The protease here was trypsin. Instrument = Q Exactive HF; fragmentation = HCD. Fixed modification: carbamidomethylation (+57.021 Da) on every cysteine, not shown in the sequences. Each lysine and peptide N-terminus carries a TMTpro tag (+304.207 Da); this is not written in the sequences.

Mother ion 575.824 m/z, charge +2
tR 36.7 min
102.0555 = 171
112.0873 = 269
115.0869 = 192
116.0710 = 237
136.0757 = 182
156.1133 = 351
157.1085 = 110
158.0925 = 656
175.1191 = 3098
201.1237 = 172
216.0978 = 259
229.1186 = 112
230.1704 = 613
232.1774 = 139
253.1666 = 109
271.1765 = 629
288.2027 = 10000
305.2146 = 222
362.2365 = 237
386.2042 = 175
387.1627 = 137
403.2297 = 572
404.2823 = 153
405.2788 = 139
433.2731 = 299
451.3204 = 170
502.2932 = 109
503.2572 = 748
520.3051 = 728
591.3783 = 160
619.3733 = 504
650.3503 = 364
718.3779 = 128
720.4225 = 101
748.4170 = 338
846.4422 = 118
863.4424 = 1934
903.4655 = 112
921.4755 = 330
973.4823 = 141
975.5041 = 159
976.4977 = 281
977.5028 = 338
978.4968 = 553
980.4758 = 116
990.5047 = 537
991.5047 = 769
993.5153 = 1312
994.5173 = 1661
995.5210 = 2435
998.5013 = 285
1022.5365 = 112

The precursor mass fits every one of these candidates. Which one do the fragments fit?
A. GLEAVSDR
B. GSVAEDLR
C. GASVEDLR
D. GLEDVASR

Option C. The b and y ions that match come to 2 for A, 7 for B, 10 for C and 2 for D.

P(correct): 0.99
Matched peaks: 102.0555 is Imm-E, 112.0873 is Imm-R-NH3, 157.1085 is y1-H2O, 158.0925 is y1-NH3, 175.1191 is y1, 201.1237 is int VE-CO, 229.1186 is int VE, 271.1765 is y2-NH3, 288.2027 is y2, 305.2146 is tag ion, 362.2365 is b1, 386.2042 is y3-NH3, 403.2297 is y3, 405.2788 is a2, 433.2731 is b2, 502.2932 is b3-H2O, 520.3051 is b3, 591.3783 is a4, 619.3733 is b4, 718.3779 is y6, 720.4225 is a5, 748.4170 is b5, 863.4424 is b6